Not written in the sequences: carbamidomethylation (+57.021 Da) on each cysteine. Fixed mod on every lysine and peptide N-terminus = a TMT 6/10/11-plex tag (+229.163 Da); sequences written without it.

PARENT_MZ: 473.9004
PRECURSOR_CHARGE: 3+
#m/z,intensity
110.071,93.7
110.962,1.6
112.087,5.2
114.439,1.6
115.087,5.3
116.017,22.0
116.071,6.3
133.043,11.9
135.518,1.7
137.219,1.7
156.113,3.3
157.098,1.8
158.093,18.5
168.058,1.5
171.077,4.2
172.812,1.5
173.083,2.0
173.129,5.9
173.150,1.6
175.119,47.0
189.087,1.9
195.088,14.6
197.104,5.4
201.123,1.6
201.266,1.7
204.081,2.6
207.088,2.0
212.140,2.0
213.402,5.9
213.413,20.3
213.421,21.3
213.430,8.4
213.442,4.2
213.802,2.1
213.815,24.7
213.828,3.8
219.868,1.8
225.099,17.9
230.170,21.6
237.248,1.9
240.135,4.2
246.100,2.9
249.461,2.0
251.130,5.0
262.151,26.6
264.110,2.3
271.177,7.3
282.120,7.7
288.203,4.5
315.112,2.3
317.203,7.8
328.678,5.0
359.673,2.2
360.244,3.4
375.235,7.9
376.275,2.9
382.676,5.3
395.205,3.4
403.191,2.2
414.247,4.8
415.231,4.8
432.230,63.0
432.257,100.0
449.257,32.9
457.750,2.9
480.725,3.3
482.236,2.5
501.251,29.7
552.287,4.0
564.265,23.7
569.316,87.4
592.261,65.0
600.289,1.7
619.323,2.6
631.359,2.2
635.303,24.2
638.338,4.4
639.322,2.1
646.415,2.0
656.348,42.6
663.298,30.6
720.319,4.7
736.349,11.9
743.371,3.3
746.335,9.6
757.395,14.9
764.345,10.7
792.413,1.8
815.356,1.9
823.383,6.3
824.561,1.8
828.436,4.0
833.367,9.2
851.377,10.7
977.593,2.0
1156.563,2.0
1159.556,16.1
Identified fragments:
  110.071 immonium H
  112.087 immonium R-NH3
  133.043 immonium C(cam)
  158.093 y1-NH3
  171.077 internal TS-H2O
  173.129 internal SL-CO
  175.119 y1
  189.087 internal TS
  195.088 internal HG
  197.104 internal SH-CO
  201.123 internal SL
  207.088 internal SH-H2O
  225.099 internal SH
  230.170 cleaved tag
  264.110 internal SHG-H2O
  271.177 y2-NH3
  282.120 internal SHG
  288.203 y2
  317.203 b1
  328.678 y6(2+)
  375.235 y3
  395.205 internal HGSL
  414.247 y4-H2O
  415.231 y4-NH3
  432.230 b2
  432.257 y4
  552.287 y5-NH3
  564.265 a3
  569.316 y5
  592.261 b3
  635.303 a4
  638.338 y6-H2O
  639.322 y6-NH3
  656.348 y6
  663.298 b4
  736.349 a5
  746.335 b5-H2O
  757.395 y7
  764.345 b5
  823.383 a6
  828.436 y8
  833.367 b6-H2O
  851.377 b6
Sequence: SDCATSHGSLR
Match probability: 99%
Modified residues: only the fixed ones
Chemical formula: C53[13C]4H95N18[15N]O21S
Error: +1.3 ppm
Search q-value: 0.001
Source protein: BPI fold-containing family B member 1 (BPIFB1, Q8TDL5)
Residues: 156-166
Precursor neutral mass: 1418.679 Da
Termini: one end was not made by the enzyme
Order taken from the database: none

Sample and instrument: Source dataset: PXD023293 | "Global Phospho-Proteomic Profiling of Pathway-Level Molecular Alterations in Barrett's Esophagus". Species: Homo sapiens. Recorded for this sample: material: esophageal biopsy; multiplexed: Barrett's esophagus, paired adjacent normal and non-Barrett's control biopsies. The peptides result from digestion with trypsin. For these measurements the instrument was Q Exactive HF-X. These are deconvoluted peaks, so an ion of higher charge, the precursor included, can appear at its 1+ m/z.